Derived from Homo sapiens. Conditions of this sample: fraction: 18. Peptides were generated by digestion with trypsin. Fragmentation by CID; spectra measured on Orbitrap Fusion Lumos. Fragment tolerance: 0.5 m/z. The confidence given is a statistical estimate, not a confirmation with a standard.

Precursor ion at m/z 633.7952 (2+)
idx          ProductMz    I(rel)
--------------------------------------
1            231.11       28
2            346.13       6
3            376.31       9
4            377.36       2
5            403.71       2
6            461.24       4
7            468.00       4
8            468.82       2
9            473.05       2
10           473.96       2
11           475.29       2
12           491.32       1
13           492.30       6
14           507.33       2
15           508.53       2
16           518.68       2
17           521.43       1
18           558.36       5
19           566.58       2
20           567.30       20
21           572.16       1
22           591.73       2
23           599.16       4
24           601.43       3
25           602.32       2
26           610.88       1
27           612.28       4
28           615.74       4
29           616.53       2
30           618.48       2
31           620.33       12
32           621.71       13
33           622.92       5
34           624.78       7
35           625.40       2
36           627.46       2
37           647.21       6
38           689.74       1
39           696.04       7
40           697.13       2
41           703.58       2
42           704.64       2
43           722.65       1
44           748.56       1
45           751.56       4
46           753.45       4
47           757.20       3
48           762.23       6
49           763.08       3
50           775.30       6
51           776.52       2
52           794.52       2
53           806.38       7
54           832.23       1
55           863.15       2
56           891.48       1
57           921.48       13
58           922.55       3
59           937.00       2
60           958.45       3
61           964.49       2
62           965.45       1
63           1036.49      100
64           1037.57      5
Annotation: 231.11 y2+ +PD; 346.13 y3+ +D; 461.24 y4+ +D; 647.21 y5+ +W; 775.30 y6+ +Q; 492.30 b2+ +(tmt)-VY; 620.33 b3+ +Q; 806.38 b4+ +W; 921.48 b5+ +D; 1036.49 b6+ +D; 757.20 y6-H2O+; 475.29 b2-NH3+; 624.78 p-H2O++; 922.55 b5+ isotope; 1037.57 b6+ isotope
Proposed peptide: (tmt)-VYQWDDPD - firm
Molecular formula: C55[13C]4H80N11[15N]O19
Monoisotopic mass: 1265.5767 Da
Share of listed intensity explained: 57%
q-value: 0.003
Taxon: Homo sapiens
Observed mass: 1265.576 Da
Residues whose order the peaks leave open: V1-Y2, P7-D8